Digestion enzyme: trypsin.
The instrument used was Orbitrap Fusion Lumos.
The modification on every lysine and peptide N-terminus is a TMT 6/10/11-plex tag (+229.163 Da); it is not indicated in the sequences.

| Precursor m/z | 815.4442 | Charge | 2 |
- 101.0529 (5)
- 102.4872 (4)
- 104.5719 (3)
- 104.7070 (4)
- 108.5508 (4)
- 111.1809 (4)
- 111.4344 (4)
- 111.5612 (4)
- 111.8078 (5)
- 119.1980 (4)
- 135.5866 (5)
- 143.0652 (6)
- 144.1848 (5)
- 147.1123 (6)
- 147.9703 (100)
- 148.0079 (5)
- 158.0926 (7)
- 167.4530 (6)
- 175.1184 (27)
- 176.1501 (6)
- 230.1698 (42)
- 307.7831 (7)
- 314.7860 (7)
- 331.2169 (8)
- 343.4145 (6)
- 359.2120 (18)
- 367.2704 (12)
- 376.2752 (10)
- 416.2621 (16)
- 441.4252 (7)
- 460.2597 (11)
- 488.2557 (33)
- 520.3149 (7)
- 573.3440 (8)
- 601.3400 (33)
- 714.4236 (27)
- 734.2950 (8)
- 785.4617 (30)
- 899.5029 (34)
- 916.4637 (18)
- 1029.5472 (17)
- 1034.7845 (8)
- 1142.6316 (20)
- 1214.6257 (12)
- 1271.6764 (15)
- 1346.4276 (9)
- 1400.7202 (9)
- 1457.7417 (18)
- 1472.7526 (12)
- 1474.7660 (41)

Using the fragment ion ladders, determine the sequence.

The neutral mass of the precursor (m/z 815.4442, 2+) is 1628.874 Da.

Stepping through the y ions from the C-terminus, beginning from water plus a proton (19.018):
y1 175.1184: +156.1006 = R
y3 416.2621: +241.1437 = a gap that could be L/I + Q
y ion 916.4637: +500.2016 = a gap of unknown composition
y ion 1029.5472: +113.0835 = L/I
y ion 1142.6316: +113.0844 = L/I
y ion 1271.6764: +129.0448 = E
From: last y ion; to: whole peptide (MH+); difference: 358.20 = E with the terminal +229.16

b ions read from the N-terminal end; the starting point is a proton (1.007):
b1 359.2120: +358.2047 = E with the terminal +229.16
b2 488.2557: +129.0437 = E
b3 601.3400: +113.0843 = L/I
b4 714.4236: +113.0836 = L/I
b5 785.4617: +71.0381 = A
b6 899.5029: +114.0412 = N
b8 1214.6257: +315.1228 = a gap that could be E + W
MH+ minus water minus the last b ion: 397.24 = a gap of unknown composition

So far the sequence reads EELLAN[315.1228][241.1437]R, with masses in place of the unread parts. Any L could be I.

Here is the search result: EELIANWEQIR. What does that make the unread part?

WE weighs 315.122, for the gap of 315.1228.
QI weighs 241.143, for the gap of 241.1437.
The peptide's calculated mass is 1628.873 Da.

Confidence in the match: very strong
Peak identities: [(230.1698, "tag ion"), (899.5029, "b6"), (488.2557, "b2"), (601.3400, "b3"), (785.4617, "b5"), (175.1184, "y1"), (714.4236, "b4"), (1142.6316, "y9"), (916.4637, "y7"), (359.2120, "b1"), (1029.5472, "y8"), (416.2621, "y3"), (1271.6764, "y10"), (1214.6257, "b8"), (460.2597, "a2"), (573.3440, "a3"), (331.2169, "a1"), (158.0926, "y1-NH3")]